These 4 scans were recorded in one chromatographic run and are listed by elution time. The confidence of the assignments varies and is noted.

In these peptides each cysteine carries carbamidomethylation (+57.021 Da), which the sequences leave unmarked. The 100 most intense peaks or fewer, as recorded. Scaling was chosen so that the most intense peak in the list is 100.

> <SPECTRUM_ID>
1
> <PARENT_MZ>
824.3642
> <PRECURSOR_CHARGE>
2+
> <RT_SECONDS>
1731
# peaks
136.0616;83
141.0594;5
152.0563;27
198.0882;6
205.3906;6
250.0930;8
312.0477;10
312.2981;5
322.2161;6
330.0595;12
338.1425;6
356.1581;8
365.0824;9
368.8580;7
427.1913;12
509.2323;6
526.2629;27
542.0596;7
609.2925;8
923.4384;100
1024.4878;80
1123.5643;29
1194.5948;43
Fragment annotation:
- b(2)-H3PO4, 198.0882
- b(4)-H3PO4, 356.1581
- b(3)-H2O, 365.0824
- b(5)-H3PO4, 427.1913
- b(6)-H3PO4, 526.2629
- y(9), 923.4384
- y(10), 1024.4878
- y(11), 1123.5643
- y(12), 1194.5948
ID: S[Phospho]QSAAVTPSSTTSSTR
Conf.: probable, 85%
Runners-up: nothing close

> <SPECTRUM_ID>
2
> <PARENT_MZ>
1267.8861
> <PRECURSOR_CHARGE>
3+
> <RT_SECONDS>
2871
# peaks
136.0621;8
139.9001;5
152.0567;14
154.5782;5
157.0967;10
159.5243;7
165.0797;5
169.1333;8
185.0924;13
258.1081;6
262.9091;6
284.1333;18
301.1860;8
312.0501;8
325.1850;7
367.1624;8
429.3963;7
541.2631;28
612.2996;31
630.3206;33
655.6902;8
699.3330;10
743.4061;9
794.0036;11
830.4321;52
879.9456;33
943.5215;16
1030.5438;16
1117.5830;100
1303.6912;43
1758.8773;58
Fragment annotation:
- a(2), 157.0967
- b(2), 185.0924
- internal QE, 258.1081
- internal PVQ, 325.1850
- b(5), 541.2631
- b(6), 612.2996
- y(6), 630.3206
- b(7), 699.3330
- y(7), 743.4061
- y(8), 830.4321
- y(18)^2+, 879.9456
- y(9), 943.5215
- y(10), 1030.5438
- y(11), 1117.5830
- y(13), 1303.6912
- y(18), 1758.8773
ID: SPVQEASSATDTDTNS[Phospho]QEDPADTASVSSLSLSTGHTK
Conf.: outside chance, 25%
Runners-up: SPVQEASS[Phospho]ATDTDTNSQEDPADTASVSSLSLSTGHTK, outside chance, 15%; SPVQEASSATDT[Phospho]DTNSQEDPADTASVSSLSLSTGHTK, outside chance, 15%; SPVQEASSATDTDT[Phospho]NSQEDPADTASVSSLSLSTGHTK, outside chance, 15%

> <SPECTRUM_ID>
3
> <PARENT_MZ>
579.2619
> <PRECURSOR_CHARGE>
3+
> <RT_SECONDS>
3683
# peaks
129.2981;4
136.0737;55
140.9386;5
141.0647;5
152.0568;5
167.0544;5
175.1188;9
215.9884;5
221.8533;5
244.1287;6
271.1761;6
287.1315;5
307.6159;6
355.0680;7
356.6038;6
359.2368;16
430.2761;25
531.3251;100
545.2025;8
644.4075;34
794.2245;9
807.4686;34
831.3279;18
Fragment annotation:
- imm. Y, 136.0737
- b(2)-H3PO4, 141.0647
- y(1), 175.1188
- internal TAA, 244.1287
- y(2)-NH3, 271.1761
- y(3), 359.2368
- y(4), 430.2761
- y(5), 531.3251
- b(6)-H3PO4, 545.2025
- y(6), 644.4075
- y(7), 807.4686
- b(9)-H3PO4, 831.3279
ID: AS[Phospho]GEM[Oxidation]ASAQYITAALR
Conf.: probable, 85%
Runners-up: ASGEM[Oxidation]AS[Phospho]AQYITAALR, outside chance, 15%

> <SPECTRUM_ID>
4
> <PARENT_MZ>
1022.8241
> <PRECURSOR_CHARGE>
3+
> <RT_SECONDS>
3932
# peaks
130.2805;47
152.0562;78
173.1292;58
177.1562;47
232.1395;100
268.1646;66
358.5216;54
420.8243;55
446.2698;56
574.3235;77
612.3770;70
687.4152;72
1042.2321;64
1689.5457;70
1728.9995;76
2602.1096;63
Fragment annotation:
- a(2), 173.1292
- y(2), 232.1395
- internal PVA, 268.1646
- y(4), 446.2698
- y(5), 574.3235
- y(6), 687.4152
ID: TVQPVAMGPDGLPVDASSVSNNY[Phospho]IQTLGR
Conf.: outside chance, 20%
Runners-up: TVQPVAMGPDGLPVDASSVS[Phospho]NNYIQTLGR, outside chance, 15%; TVQPVAMGPDGLPVDASS[Phospho]VSNNYIQTLGR, outside chance, 10%; TVQPVAMGPDGLPVDAS[Phospho]SVSNNYIQTLGR, outside chance, 5%

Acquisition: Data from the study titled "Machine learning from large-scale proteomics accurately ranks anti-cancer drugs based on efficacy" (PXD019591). Sample source (organism): Homo sapiens. Recorded for this sample: material: cancer cell line. Peptides were generated by digestion with trypsin. Instrument | Q Exactive Plus.